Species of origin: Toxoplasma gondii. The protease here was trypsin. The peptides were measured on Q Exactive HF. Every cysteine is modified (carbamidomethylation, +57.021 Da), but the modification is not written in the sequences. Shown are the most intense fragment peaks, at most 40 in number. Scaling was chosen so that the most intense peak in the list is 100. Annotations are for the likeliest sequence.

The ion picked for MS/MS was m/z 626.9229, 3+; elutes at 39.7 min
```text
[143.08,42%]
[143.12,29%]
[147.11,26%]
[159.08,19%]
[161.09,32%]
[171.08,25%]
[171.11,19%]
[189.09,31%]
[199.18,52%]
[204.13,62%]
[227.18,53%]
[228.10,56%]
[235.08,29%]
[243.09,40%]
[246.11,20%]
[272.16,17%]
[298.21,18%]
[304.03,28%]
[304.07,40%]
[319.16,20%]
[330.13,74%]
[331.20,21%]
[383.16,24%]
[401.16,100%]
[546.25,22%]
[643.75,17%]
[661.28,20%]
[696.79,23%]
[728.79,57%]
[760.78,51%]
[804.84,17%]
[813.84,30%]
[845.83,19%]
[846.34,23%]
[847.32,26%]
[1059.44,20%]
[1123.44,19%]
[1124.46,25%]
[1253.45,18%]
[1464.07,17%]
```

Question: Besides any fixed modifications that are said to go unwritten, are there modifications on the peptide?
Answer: Yes. Modification list: oxidation on M6 and oxidation on M12.

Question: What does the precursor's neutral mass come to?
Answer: 1877.747 Da, i.e. (m/z − 1.00728) × 3.

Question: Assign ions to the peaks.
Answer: y1 at 147.11; y2 at 204.13; y3 at 319.16; y7 at 847.32; y9 at 1123.44; y10++ at 643.75; y12++ at 760.78; y14++ at 845.83; b2 at 189.09; b3 at 246.11; y9-CH4SO at 1059.44; y12-CH4SO++ at 728.79; y14-CH4SO++ at 813.84; b2-H2O at 171.08; b3-H2O at 228.10; a2 at 161.09

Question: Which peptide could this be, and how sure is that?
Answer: STGISM[+15.9949]YFEHDM[+15.9949]EDGK, 99%

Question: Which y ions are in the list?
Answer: y1, y2, y3, y7, y9, y10, y12 and y14.

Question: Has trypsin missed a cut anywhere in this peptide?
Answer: There are none.

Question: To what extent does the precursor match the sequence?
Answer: m/z (calc) = 626.9222; error = +1.1 ppm.